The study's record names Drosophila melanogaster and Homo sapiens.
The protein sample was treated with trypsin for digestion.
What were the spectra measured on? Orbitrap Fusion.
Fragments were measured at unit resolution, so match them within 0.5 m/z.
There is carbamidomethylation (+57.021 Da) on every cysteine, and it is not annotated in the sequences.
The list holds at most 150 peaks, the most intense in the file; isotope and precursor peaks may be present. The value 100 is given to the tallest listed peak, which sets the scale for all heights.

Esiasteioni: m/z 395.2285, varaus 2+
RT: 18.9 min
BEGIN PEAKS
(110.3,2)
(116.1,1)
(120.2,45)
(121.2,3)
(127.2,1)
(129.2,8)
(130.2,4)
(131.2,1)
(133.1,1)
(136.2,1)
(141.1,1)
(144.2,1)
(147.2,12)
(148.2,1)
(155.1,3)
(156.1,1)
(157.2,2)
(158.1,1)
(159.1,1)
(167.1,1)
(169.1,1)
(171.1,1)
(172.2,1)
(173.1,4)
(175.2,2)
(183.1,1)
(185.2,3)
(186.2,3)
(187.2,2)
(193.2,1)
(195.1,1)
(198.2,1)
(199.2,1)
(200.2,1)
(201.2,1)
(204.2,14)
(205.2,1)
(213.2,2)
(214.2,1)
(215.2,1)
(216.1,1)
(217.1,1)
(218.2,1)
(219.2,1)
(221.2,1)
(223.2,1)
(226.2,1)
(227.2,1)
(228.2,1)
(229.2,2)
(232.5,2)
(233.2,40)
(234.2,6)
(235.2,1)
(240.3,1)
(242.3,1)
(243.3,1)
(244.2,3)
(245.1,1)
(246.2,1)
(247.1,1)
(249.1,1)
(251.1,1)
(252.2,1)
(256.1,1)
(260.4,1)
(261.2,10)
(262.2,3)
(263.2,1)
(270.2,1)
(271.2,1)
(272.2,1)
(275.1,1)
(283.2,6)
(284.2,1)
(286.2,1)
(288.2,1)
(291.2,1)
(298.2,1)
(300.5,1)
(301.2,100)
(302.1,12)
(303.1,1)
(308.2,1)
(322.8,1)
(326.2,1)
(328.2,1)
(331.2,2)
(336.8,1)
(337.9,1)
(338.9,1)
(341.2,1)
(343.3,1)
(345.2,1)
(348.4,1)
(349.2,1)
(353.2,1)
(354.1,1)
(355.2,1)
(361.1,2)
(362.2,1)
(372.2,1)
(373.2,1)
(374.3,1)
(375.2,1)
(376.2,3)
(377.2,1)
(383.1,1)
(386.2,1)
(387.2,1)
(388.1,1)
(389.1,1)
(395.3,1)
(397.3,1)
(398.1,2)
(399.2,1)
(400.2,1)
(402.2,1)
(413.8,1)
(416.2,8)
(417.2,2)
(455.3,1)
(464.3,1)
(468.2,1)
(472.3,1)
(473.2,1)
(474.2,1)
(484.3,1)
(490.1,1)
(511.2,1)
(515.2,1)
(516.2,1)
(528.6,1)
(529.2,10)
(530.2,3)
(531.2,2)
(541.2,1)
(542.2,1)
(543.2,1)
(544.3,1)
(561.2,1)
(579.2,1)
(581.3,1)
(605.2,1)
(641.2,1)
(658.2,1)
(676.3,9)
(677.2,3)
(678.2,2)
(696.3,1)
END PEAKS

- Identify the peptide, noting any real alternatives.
  LFIDPGK
Confidence: near certain

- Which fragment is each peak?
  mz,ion
120.2,Imm-F
147.2,y1
186.2,y2-H2O
204.2,y2
233.2,a2
244.2,b2-NH3
261.2,b2
283.2,y3-H2O
301.2,y3
416.2,y4
417.2,y4 isotope
529.2,y5
530.2,y5 isotope
676.3,y6
677.2,y6 isotope

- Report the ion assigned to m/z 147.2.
  At m/z 147.2 the ion is y1, which denotes the last residue (K), charge 1+.

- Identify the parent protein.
  H/ACA ribonucleoprotein complex subunit 1 (Gar1, Q7KVQ0, Drosophila melanogaster), residues 141 to 147.

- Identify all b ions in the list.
  b2.

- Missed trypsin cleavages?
  None.